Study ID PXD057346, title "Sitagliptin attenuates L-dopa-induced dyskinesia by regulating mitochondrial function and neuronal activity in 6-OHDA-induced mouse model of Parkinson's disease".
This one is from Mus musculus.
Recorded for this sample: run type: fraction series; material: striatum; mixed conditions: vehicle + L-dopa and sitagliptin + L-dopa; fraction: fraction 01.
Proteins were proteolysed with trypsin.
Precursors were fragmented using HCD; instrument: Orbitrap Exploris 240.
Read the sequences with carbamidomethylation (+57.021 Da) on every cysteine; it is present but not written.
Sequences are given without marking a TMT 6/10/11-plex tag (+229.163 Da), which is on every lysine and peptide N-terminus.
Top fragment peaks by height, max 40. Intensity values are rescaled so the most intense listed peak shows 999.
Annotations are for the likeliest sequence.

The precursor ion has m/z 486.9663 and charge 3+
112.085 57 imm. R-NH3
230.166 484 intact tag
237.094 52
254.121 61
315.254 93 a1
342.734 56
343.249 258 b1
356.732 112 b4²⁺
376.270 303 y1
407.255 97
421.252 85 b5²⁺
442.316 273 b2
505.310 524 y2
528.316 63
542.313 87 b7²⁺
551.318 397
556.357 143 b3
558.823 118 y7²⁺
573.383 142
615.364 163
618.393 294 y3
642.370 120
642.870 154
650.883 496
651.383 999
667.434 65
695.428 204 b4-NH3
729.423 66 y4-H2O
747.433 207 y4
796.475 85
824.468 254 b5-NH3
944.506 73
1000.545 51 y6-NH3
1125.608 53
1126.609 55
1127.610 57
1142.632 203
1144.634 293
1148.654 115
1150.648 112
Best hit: LVNREIEK - 0.99
PTMs: only the fixed ones; Formula: C59[13C]8H117N15[15N]2O18; Theoretical neutral mass: 1457.8972 Da; Mass error: -13.8 ppm; Share of listed intensity explained: 48%; Cleavages seen: 7 of 7; Source protein: KH domain-containing, RNA-binding, signal transduction-associated protein 3 (Khdrbs3, Q9R226); Protein positions: 26-33; Species: Mus musculus; Measured neutral mass: 1457.877 Da